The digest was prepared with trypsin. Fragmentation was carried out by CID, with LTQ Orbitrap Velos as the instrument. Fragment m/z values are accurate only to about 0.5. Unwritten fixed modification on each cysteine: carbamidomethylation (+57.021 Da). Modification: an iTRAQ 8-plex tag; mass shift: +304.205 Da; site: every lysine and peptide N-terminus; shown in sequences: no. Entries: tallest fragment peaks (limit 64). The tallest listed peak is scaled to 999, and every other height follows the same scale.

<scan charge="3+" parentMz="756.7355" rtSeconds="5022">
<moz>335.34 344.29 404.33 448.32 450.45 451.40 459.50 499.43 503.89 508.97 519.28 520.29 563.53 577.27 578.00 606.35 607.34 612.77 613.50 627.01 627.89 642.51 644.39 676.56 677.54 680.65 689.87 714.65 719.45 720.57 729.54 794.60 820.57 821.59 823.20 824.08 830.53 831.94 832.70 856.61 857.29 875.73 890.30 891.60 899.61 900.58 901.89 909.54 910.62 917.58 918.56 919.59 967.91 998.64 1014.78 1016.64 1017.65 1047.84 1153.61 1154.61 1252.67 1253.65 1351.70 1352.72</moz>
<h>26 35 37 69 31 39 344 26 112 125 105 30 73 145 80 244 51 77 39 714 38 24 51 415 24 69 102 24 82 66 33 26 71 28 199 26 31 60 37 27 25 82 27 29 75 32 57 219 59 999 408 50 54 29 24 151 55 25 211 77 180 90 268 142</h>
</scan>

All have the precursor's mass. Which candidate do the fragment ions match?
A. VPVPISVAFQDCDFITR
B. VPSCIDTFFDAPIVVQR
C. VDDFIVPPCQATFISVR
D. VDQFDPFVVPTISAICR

Candidate D, VDQFDPFVVPTISAICR.

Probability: 0.99
Annotation:
917.58,y8
627.01,b8++
676.56,b9++
918.56,y8 M+1
459.50,y8++
1351.70,b9
606.35,y5
909.54,b5
1153.61,b7
823.20,b12-H2O++
1252.67,b8
1016.64,y9
577.27,b7++
1352.72,b9 M+1
508.97,y9++
503.89,b6++
519.28,y4
1253.65,b8 M+1
875.73,y15++ or b13++
719.45,y6
1154.61,b7 M+1
820.57,y7
680.65,y12++
448.32,y3
910.62,b5 M+1
1017.65,y9 M+1
607.34,y5 M+1
404.33,b1
520.29,y4 M+1
821.59,y7 M+1
794.60,b4